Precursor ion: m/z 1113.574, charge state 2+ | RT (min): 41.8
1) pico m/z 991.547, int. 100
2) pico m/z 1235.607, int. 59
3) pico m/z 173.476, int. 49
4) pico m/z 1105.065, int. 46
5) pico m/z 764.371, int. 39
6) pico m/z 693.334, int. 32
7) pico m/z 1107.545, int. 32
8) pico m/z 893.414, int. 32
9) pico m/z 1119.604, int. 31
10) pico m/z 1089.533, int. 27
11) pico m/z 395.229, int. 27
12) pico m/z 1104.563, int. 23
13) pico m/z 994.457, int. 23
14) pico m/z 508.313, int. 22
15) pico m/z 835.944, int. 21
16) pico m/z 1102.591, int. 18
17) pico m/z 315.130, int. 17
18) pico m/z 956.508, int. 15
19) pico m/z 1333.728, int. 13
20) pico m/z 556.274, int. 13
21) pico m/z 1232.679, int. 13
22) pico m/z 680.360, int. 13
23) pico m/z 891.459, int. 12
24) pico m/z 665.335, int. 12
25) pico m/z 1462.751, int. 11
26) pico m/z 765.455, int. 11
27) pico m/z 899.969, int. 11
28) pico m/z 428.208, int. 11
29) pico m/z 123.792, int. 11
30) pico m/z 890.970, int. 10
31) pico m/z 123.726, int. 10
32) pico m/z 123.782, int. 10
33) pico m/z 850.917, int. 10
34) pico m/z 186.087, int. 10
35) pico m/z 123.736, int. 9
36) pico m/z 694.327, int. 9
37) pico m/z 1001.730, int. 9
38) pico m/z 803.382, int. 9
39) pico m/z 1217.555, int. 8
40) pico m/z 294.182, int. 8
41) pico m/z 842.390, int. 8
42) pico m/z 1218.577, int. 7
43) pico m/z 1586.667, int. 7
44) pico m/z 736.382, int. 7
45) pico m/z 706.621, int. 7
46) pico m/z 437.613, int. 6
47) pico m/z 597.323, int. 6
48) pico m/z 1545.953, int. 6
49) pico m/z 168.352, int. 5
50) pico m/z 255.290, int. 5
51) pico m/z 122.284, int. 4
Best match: NAEIQHAETIQPEGSIITFK, 0.99
Modifications: none
Molecular formula: C98H156N26O33
Matched intensity: 79%
Bond coverage: 15 of 19
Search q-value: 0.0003
Protein's organism: Schizosaccharomyces japonicus
Order taken from the database: N1-A2, P12-E13, G14-S15, F19-K20
Ion assignments:
294.182 y2
395.229 y3
508.313 y4
765.455 y7
991.547 y9
1119.604 y10
1232.679 y11
1333.728 y12
835.944 y15++
899.969 y16++
956.508 y17++
186.087 b2
315.130 b3
428.208 b4
556.274 b5
693.334 b6
764.371 b7
893.414 b8
994.457 b9
1107.545 b10
1235.607 b11
803.382 b15++
1102.591 y10-NH3
890.970 y16-H2O++
891.459 y16-NH3++
1089.533 b10-H2O
1218.577 b11-NH3
850.917 b16-H2O++
665.335 a6
1104.563 precursor-H2O++
1105.065 precursor-NH3++
597.323 internal PEGSII

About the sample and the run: This one is from Schizosaccharomyces japonicus. Conditions of this sample: material: vegetative cells; genotype: Pab2-TurboID fusion; treatment: bait: Pab2-TurboID proximity labeling; extract: streptavidin enrichment of biotinylated proteins. Proteolysis: trypsin. Precursors were fragmented using HCD; instrument: Orbitrap Fusion.